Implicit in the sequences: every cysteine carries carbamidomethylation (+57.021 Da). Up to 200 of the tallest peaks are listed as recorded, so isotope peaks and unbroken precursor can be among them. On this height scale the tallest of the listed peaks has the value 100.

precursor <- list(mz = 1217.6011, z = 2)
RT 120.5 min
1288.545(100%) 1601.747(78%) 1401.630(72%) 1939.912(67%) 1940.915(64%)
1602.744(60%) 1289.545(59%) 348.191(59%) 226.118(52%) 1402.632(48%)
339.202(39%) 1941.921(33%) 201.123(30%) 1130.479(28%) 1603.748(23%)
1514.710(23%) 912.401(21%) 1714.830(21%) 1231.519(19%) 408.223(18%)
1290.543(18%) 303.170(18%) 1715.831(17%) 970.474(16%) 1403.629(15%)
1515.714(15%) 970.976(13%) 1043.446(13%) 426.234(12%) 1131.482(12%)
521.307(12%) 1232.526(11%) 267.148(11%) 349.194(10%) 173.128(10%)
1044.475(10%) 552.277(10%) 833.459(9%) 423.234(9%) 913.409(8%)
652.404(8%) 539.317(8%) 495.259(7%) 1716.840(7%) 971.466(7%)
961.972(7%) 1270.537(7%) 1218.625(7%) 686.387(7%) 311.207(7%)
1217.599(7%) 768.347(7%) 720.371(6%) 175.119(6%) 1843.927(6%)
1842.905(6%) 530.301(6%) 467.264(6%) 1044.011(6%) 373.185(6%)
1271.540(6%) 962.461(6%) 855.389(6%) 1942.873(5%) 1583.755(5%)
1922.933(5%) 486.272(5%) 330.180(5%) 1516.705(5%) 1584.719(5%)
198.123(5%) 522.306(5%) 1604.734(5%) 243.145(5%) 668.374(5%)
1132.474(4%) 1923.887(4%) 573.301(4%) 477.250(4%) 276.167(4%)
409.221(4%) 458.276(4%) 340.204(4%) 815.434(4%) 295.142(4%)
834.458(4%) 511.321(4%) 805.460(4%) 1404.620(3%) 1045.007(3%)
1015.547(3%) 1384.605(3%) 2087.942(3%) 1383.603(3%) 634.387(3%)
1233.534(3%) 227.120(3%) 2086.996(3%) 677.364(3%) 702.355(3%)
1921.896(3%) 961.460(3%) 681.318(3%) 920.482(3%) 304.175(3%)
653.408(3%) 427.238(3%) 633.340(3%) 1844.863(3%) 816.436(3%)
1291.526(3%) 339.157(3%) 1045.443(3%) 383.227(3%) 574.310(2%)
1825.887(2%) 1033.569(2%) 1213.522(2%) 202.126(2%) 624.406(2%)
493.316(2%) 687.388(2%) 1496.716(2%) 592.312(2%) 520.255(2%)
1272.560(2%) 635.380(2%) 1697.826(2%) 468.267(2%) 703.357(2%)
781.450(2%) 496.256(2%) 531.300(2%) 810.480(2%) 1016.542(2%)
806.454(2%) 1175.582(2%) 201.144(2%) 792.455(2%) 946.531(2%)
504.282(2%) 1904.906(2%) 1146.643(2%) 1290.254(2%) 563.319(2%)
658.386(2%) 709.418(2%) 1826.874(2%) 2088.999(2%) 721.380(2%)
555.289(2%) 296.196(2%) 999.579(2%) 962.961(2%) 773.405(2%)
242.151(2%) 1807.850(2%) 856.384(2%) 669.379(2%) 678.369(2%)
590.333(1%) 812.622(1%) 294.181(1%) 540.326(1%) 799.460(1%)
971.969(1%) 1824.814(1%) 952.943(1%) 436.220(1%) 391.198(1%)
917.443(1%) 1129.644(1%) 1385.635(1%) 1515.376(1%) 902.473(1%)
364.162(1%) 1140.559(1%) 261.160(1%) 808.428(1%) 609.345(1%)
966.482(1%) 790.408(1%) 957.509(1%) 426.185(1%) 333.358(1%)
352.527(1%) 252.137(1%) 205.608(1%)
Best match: SLFFPQISILGTSMGSSEEFTR
Confidence: very high
Modifications: none | Molecular formula: C109H168N26O35S | Mass error: -0.4 ppm | Matched intensity: 70% | Backbone bonds with an ion: 20 of 21 | Taxon: Bacillus atrophaeus | Precursor neutral mass: 2433.188 Da | Stretches of unproven order: S1-L2
Fragment annotation: y1 at 175.12, y2 at 276.17, y3 at 423.23, y4 at 552.28, y5 at 681.32, y6 at 768.35, y7 at 855.39, y8 at 912.40, y9 at 1043.45, y10 at 1130.48, y11 at 1231.52, y12 at 1288.55, y13 at 1401.63, y14 at 1514.71, y15 at 1601.75, y16 at 1714.83, y18(2+) at 970.47, y19 at 2087.00, y19(2+) at 1044.01, b2 at 201.12, b3 at 348.19, b4 at 495.26, b5 at 592.31, b6 at 720.37, b7 at 833.46, b8 at 920.48, b9 at 1033.57, y11-H2O at 1213.52, y12-H2O at 1270.54, y13-NH3 at 1384.61, y14-H2O at 1496.72, y15-NH3 at 1584.72, y18-H2O(2+) at 961.46, b3-H2O at 330.18, b4-H2O at 477.25, b6-H2O at 702.36, b8-H2O at 902.47, a2 at 173.13, a4 at 467.26, a7 at 805.46, p(2+) at 1217.60, internal-PQ-CO at 198.12, internal-PQ at 226.12, internal-QI at 242.15, internal-LF at 261.16, internal-FF-CO at 267.15, internal-FF at 295.14, internal-PQI at 339.20, internal-FPQ at 373.19, internal-PQIS at 426.23, internal-FPQI at 486.27, internal-FFPQ at 520.26, internal-PQISI at 539.32, internal-PQISIL at 652.40, b2 M+1 at 202.13, internal-PQ M+1 at 227.12, internal-PQI M+1 at 340.20, b3 M+1 at 349.19, internal-PQIS M+1 at 427.24, a4 M+1 at 468.27, internal-PQISI M+1 at 540.33, internal-PQISIL M+1 at 653.41, b6-H2O M+1 at 703.36, b6 M+1 at 721.38, b7 M+1 at 834.46, y8 M+1 at 913.41, y18(2+) M+1 at 970.98, y10 M+1 at 1131.48, y11 M+1 at 1232.53, y11 M+2 at 1233.53, y12-H2O M+1 at 1271.54, y12 M+1 at 1289.55, y12 M+2 at 1290.54, y13 M+1 at 1402.63, y13 M+2 at 1403.63, y13 M+3 at 1404.62, y14 M+1 at 1515.71, y14 M+2 at 1516.71, y15 M+1 at 1602.74, y15 M+2 at 1603.75, y16 M+1 at 1715.83, y16 M+2 at 1716.84

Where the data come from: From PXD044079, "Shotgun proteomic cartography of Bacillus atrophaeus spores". The material is from Bacillus atrophaeus ATCC 9372. Sample details: strain: ATCC 9372; material: spores; extract: SDS-PAGE single band, trypsin digest. Proteins were proteolysed with trypsin. For these measurements the instrument was Q Exactive HF.